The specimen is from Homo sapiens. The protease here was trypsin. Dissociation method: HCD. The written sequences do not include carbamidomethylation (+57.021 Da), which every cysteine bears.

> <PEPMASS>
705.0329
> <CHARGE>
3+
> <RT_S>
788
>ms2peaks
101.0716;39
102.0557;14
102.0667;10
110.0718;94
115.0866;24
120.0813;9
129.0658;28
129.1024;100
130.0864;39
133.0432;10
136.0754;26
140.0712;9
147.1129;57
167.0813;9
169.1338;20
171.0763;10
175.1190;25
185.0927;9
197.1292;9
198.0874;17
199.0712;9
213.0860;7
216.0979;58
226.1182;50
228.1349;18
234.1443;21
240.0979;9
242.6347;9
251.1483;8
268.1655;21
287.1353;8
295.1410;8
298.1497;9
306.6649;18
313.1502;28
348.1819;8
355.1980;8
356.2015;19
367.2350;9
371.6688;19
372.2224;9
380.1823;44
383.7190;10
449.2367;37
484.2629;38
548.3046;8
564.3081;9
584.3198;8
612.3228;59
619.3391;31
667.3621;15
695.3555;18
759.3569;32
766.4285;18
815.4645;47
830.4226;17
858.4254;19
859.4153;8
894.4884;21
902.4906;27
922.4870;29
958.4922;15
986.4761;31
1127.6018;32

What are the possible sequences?
RQAQQM[Oxidation]VQPQSPVAVSQSK
Confidence in the match: 0.99
Next best: none

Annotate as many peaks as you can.
147.1129 y1+; 234.1443 y2+; 449.2367 y4+; 548.3046 y5+; 619.3391 y6+; 815.4645 y8+; 902.4906 y9+; 1127.6018 y11+; 564.3081 y11++; 356.2015 b3+; 484.2629 b4+; 242.6347 b4++; 612.3228 b5+; 306.6649 b5++; 759.3569 b6+; 380.1823 b6++; 858.4254 b7+; 986.4761 b8+; 129.1024 y1-H2O+; 130.0864 y1-NH3+; 298.1497 b5-NH3++; 695.3555 b6-CH4SO+; 371.6688 b6-NH3++; 922.4870 b8-CH4SO+; 958.4922 a8+; 167.0813 int(SP-H2O); 169.1338 int(PV-CO); 185.0927 int(SP); 197.1292 int(PV); 198.0874 int(QS-H2O); 216.0979 int(QS); 226.1182 int(QP); 228.1349 int(VQ); 268.1655 int(PVA); 295.1410 int(PQS-H2O); 313.1502 int(PQS); 355.1980 int(SPVA); 367.2350 int(PVAV); 101.0716 immonium Q